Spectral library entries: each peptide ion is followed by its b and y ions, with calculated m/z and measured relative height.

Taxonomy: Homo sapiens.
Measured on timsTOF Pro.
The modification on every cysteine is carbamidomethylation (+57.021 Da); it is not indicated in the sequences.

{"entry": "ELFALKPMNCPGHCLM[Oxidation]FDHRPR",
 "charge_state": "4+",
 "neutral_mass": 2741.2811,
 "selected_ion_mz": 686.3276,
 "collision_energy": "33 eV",
 "x": [243.134, 272.172, 283.169, 390.202, 414.217, 461.239, 522.781, 565.332, 574.324, 624.292, 721.332, 769.859, 849.874, 906.896, 972.416, 974.463, 1020.942, 1044.555, 1358.660],
 "ab": [0.45, 0.62, 1.00, 0.74, 0.73, 0.36, 0.41, 0.67, 0.38, 0.72, 0.51, 0.73, 0.41, 0.29, 0.22, 0.15, 0.32, 0.38, 0.39],
 "label": ["b2", "y2", "y4(2+)", "b3", "y6(2+)", "b4", "b9(2+)", "y4", "b5", "y9(2+)", "y11(2+)", "y12(2+)", "y13(2+)", "y14(2+)", "y15(2+)", "y7", "y16(2+)", "b9", "b12"]}

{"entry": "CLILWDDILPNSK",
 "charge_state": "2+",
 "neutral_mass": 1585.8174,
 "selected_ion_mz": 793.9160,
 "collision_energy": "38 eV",
 "x": [234.145, 274.122, 387.206, 445.241, 500.290, 558.325, 671.409, 686.369, 786.436, 801.396, 901.463, 916.423, 1087.542, 1313.710],
 "ab": [0.44, 0.75, 1.00, 0.51, 0.32, 0.27, 0.59, 0.27, 0.13, 0.83, 0.28, 0.47, 0.24, 0.18],
 "label": ["y2", "b2", "b3", "y4", "b4", "y5", "y6", "b5", "y7", "b6", "y8", "b7", "y9", "y11"]}

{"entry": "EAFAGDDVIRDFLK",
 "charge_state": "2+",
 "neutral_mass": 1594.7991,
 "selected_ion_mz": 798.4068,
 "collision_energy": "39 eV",
 "x": [260.197, 348.155, 407.265, 419.193, 476.214, 522.292, 678.393, 706.268, 791.477, 805.336, 890.546, 1005.573, 1074.521, 1120.600, 1177.621, 1189.548, 1248.658, 1336.617, 1395.727, 1449.701],
 "ab": [0.58, 1.00, 0.53, 0.20, 0.59, 0.34, 0.46, 0.26, 0.33, 0.20, 0.31, 0.32, 0.32, 0.72, 0.40, 0.61, 0.17, 0.46, 0.17, 0.31],
 "label": ["y2", "b3", "y3", "b4", "b5", "y4", "y5", "b7", "y6", "b8", "y7", "y8", "b10", "y9", "y10", "b11", "y11", "b12", "y12", "b13"]}

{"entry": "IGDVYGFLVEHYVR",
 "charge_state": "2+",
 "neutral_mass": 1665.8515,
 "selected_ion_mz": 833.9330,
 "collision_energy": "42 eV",
 "x": [286.140, 385.208, 437.251, 574.310, 605.293, 703.352, 752.361, 802.421, 915.505, 1062.573, 1119.595, 1230.615, 1282.658],
 "ab": [0.33, 0.12, 0.24, 1.00, 0.26, 0.13, 0.28, 0.41, 0.17, 0.16, 0.61, 0.11, 0.20],
 "label": ["b3", "b4", "y3", "y4", "b6", "y5", "b7", "y6", "y7", "y8", "y9", "b11", "y10"]}

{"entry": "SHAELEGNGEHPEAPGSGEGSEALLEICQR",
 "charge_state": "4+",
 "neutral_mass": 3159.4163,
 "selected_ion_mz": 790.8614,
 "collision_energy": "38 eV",
 "x": [225.098, 353.171, 425.178, 463.208, 538.262, 576.292, 581.250, 667.305, 705.335, 729.816, 731.354, 778.342, 806.853, 818.419, 838.369, 850.369, 851.907, 878.880, 895.390, 931.503, 943.401, 971.912, 1002.540, 1015.428, 1024.433, 1079.949, 1115.468, 1131.583, 1161.492, 1172.010, 1228.552, 1275.636, 1612.699],
 "ab": [0.42, 0.32, 0.27, 0.61, 0.55, 0.45, 0.61, 0.23, 0.90, 1.00, 0.34, 0.32, 0.38, 0.90, 0.30, 0.23, 0.35, 0.47, 0.07, 0.34, 0.43, 0.53, 0.51, 0.25, 0.38, 0.33, 0.53, 0.33, 0.15, 0.35, 0.16, 0.09, 0.19],
 "label": ["b2", "y5(2+)", "b4", "y3", "b5", "y4", "b11(2+)", "b6", "y5", "b14(2+)", "y13(2+)", "b15(2+)", "b16(2+)", "y6", "b8", "b17(2+)", "y16(2+)", "b18(2+)", "b9", "y7", "b19(2+)", "b20(2+)", "y8", "b21(2+)", "b10", "b22(2+)", "b23(2+)", "y9", "b11", "b24(2+)", "b25(2+)", "y11", "b16"]}